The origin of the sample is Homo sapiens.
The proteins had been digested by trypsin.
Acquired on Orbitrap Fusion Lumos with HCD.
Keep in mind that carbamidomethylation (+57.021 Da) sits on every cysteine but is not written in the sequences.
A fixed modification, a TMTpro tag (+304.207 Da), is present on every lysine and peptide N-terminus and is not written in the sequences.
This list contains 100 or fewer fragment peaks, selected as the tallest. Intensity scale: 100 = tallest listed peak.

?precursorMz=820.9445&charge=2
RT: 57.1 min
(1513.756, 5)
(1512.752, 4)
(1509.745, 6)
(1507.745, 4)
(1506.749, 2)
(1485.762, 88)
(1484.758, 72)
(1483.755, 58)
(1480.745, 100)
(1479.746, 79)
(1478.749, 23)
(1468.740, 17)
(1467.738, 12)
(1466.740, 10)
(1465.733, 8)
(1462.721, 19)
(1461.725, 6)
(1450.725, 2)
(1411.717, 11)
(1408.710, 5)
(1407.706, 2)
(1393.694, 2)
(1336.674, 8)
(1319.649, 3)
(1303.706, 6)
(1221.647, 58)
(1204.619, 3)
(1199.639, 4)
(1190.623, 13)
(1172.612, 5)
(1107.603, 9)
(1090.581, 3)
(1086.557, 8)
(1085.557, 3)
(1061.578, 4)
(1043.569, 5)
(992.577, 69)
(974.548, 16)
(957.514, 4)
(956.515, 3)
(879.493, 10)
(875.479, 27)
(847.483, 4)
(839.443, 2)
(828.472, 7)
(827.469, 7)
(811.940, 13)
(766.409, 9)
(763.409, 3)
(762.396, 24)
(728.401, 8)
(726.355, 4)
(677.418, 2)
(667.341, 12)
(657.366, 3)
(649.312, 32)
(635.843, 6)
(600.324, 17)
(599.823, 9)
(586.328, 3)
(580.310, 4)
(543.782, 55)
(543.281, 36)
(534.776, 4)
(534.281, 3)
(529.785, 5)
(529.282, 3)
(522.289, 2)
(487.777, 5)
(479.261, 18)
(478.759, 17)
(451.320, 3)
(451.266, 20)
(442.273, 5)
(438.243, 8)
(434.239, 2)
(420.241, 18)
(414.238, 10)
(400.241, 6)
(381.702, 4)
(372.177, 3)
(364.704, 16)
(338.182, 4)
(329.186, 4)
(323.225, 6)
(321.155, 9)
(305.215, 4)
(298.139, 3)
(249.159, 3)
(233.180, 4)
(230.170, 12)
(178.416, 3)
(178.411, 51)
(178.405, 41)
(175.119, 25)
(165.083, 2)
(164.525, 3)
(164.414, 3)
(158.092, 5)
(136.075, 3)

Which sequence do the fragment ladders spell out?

From precursor m/z 820.9445 and charge 2+, the neutral mass comes to 1639.874 Da.

The y ladder begins at 19.018 (water plus a proton) and is read from the C-terminus:
y1 175.119: +156.101 = R
y2 338.182: +163.063 = Y
y3 451.266: +113.084 = L/I
y4 580.310: +129.044 = E
y5 667.341: +87.031 = S
y6 766.409: +99.068 = V
y7 879.493: +113.084 = L/I
y8 992.577: +113.084 = L/I
y9 1107.603: +115.026 = D
y10 1221.647: +114.044 = N
Delta mass, final y ion to intact peptide (MH+): 419.23 = D with the terminal +304.21

b series read N-terminus first; origin at a proton (1.007):
b1 420.241: +419.234 = D with the terminal +304.21
b2 534.281: +114.040 = N
b3 649.312: +115.031 = D
b4 762.396: +113.084 = L/I
b5 875.479: +113.083 = L/I
b6 974.548: +99.069 = V
b7 1061.578: +87.030 = S
b8 1190.623: +129.045 = E
b9 1303.706: +113.083 = L/I
Final b -> MH+ less water: 319.17 = possibly R + Y

The peptide DNDLLVSELYR is the match, with a theoretical mass of 1639.874 Da. These steps cannot tell L from I.

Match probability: 99%
Fragment annotation: {"136.075": "Imm-Y", "158.092": "y1-NH3", "175.119": "y1", "305.215": "intact tag", "321.155": "y2-NH3", "338.182": "y2", "420.241": "b1", "434.239": "y3-NH3", "451.266": "y3", "534.281": "b2", "580.310": "y4", "649.312": "b3", "667.341": "y5", "762.396": "b4", "766.409": "y6", "811.940": "prec-H2O++", "847.483": "a5", "875.479": "b5", "879.493": "y7", "957.514": "b6-NH3", "974.548": "b6", "992.577": "y8", "1043.569": "b7-H2O", "1061.578": "b7", "1090.581": "y9-NH3", "1107.603": "y9", "1172.612": "b8-H2O", "1190.623": "b8", "1204.619": "y10-NH3", "1221.647": "y10", "1303.706": "b9"}